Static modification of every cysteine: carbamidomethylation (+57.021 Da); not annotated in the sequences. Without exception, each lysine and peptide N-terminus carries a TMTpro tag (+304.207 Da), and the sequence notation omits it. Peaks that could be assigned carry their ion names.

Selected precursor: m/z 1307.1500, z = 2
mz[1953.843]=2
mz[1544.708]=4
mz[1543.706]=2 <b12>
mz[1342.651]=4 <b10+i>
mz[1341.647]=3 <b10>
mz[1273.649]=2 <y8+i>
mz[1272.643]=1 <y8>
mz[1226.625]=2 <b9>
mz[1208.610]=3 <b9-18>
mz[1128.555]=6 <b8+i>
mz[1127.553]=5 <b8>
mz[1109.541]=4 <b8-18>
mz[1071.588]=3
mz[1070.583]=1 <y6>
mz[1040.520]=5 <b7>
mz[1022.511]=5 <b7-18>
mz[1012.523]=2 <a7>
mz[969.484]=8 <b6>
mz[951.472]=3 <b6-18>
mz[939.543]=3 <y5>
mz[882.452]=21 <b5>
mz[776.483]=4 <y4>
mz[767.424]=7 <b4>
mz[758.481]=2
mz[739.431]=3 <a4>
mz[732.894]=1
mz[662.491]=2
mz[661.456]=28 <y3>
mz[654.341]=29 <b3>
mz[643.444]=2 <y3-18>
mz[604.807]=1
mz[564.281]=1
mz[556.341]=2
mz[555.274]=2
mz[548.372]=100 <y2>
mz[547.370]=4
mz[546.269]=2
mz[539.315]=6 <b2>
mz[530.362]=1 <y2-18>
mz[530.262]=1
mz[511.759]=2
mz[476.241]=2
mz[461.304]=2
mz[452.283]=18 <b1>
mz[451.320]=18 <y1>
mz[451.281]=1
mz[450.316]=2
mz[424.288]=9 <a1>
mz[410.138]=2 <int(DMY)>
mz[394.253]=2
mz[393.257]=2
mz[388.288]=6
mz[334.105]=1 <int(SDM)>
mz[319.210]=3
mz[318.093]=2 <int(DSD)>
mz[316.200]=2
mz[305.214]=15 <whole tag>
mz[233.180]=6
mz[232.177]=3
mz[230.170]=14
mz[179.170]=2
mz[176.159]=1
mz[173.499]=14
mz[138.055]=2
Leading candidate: FSDLDSASVDSDMYDLPK
Conf.: near certain, 99%
Mods: only the fixed ones | Formula: C102[13C]14H179N21[15N]4O40S | Explained intensity: 78% | Cleavages seen: 16 of 17 | From protein: Emerin (Emd, Q63190) | Protein's organism: Rattus norvegicus | Observed mass: 2612.285 Da

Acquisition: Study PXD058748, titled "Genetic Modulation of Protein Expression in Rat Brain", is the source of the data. The sample derives from Rattus norvegicus. The peptides come from proteins digested with trypsin. For these measurements the instrument was Orbitrap Fusion and fragmentation was done by HCD.